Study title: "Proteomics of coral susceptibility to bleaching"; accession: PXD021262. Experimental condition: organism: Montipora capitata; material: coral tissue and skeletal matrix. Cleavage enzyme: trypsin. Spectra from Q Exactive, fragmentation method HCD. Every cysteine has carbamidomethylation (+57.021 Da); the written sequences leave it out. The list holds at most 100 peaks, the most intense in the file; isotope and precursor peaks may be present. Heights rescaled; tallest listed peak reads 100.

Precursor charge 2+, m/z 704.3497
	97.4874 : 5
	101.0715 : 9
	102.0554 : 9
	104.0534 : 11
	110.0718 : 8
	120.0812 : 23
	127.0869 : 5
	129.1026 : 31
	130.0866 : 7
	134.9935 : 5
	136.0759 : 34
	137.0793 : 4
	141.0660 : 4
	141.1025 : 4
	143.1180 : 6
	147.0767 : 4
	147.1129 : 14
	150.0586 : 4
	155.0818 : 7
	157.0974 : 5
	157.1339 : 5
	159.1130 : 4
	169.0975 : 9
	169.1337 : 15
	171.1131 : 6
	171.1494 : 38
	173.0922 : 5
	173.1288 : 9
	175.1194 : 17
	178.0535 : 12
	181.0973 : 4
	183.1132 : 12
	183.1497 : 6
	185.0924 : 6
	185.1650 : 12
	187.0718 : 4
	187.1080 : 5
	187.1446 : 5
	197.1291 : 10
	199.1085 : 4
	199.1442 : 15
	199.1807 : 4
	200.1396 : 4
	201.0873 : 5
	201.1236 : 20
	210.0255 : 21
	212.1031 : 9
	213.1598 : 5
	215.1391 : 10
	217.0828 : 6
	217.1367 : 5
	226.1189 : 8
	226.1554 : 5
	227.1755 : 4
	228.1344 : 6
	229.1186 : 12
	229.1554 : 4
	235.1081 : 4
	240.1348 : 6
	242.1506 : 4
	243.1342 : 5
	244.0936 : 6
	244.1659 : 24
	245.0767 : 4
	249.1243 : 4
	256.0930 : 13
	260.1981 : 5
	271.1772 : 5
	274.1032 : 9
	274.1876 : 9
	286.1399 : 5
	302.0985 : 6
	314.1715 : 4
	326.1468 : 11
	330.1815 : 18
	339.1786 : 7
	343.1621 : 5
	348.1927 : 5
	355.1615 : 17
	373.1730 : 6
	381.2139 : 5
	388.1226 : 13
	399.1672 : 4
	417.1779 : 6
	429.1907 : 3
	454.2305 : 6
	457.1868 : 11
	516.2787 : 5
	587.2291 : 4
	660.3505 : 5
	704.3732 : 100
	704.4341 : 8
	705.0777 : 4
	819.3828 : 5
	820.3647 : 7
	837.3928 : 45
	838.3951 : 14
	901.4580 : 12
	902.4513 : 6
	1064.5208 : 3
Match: VVDGTVPNNMFSK (almost certain)
PTMs: none
Elemental formula: C61H98N16O20S
Precursor error: -1.1 ppm
Intensity explained: 28%
Cleavages seen: 5 of 12
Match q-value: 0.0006
Precursor neutral mass: 1406.685 Da
Termini: one end was not made by the enzyme
Stretches of unproven order: G4-V6, P7-M10, F11-S12
Peak identities: 147.1129 = y1 +K, 381.2139 = y3 +FS, 837.3928 = y7, 199.1442 = b2 +VV, 314.1715 = b3 +D, 129.1026 = y1-H2O, 130.0866 = y1-NH3, 819.3828 = y7-H2O, 820.3647 = y7-NH3, 454.2305 = b5-H2O, 171.1494 = a2, 256.0930 = internal DGT-H2O, 274.1032 = internal DGT, 326.1468 = internal PNN, 373.1730 = internal VDGT, 457.1868 = internal PNNM, 104.0534 = immonium M, 120.0812 = immonium F, 838.3951 = y7 isotope